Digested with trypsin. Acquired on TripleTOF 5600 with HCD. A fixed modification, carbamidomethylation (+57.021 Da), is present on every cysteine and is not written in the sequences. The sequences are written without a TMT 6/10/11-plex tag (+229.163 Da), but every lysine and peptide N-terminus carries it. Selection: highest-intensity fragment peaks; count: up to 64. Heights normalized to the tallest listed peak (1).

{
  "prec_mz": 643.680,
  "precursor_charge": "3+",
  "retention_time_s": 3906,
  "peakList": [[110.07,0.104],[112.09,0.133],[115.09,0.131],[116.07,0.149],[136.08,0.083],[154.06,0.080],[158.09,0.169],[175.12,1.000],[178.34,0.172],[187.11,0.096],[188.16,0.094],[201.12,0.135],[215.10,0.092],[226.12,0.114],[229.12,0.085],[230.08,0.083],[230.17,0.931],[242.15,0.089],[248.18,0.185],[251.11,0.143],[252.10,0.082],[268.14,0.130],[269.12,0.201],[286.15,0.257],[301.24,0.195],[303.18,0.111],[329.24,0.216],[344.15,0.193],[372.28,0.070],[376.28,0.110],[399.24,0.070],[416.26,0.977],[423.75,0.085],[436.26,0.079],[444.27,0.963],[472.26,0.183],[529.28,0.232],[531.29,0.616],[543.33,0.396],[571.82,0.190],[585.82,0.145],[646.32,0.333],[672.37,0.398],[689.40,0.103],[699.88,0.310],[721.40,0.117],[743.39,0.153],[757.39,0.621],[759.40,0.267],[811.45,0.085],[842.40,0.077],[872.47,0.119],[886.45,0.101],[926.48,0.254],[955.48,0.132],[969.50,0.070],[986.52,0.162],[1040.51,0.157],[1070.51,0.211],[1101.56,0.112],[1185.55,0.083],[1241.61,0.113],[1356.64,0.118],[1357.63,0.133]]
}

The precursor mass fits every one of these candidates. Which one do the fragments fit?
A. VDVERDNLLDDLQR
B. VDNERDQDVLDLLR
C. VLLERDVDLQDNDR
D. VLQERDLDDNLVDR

Answer: A (VDVERDNLLDDLQR). Compare the matched b and y ions: 18 for A, 4 for B, 2 for C and 2 for D.

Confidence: near certain, 99%
Ions assigned: 112.09 is imm(R-NH3); 158.09 is y1-NH3; 175.12 is y1; 187.11 is int DV-CO; 201.12 is int VE-CO; 215.10 is int DV; 229.12 is int VE; 230.08 is int DN; 230.17 is whole tag; 242.15 is int LQ; 286.15 is y2-NH3; 301.24 is a1; 303.18 is y2; 329.24 is b1; 344.15 is int DVE; 399.24 is y3-NH3; 416.26 is y3; 444.27 is b2; 472.26 is b6++; 529.28 is b7++; 531.29 is y4; 543.33 is b3; 585.82 is b8++; 646.32 is y5; 672.37 is b4; 699.88 is b10++; 743.39 is y12++; 757.39 is b11++; 759.40 is y6; 811.45 is b5-NH3; 926.48 is b6-NH3; 969.50 is y8-NH3; 986.52 is y8; 1040.51 is b7-NH3; 1101.56 is y9